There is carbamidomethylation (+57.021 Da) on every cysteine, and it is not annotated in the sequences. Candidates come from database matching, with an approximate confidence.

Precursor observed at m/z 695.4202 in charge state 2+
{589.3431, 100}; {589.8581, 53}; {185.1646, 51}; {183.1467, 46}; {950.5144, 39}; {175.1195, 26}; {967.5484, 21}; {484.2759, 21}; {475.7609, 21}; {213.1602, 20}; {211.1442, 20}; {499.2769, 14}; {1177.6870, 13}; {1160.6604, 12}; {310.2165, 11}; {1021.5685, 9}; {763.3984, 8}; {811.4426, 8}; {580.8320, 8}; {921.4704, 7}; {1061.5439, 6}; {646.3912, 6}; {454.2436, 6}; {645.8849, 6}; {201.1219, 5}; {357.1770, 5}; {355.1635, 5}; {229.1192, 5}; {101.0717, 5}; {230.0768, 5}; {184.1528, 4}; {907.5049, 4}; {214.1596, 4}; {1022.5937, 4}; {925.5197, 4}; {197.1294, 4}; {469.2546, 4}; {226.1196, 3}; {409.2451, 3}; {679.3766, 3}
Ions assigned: 175.12 = y1, 967.55 = y8, 484.28 = y8 2+, 1177.69 = y10, 589.34 = y10 2+, 645.88 = y11 2+, 213.16 = b2, 310.22 = b3, 950.51 = y8-NH3, 475.76 = y8-NH3 2+, 1160.66 = y10-NH3, 580.83 = y10-NH3 2+, 185.16 = a2, 197.13 = internal PV, 211.14 = internal IP, 469.25 = internal PTNR, 101.07 = imm Q, 646.39 = y11 2+ isotope
Interpretation: VIPIPTNRPVQR (0.90)
Modifications: none
Precursor error: +0.5 ppm
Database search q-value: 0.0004
Taxon: Streptococcus pneumoniae
Another precursor seems to contribute: VEQIGTPQEVYK (2+, m/z 695.87): 229.12 = b2, 357.18 = b3, 409.25 = y3, 763.40 = y6, 921.47 = y8

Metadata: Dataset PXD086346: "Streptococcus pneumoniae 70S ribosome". Taxon: Streptococcus pneumoniae TIGR4. The sample: strain: TIGR4; material: purified 70S ribosome; extract: in-gel trypsin digest, three gel slices. Protein digestion was performed with trypsin. Mass spectrometer used: Q Exactive HF.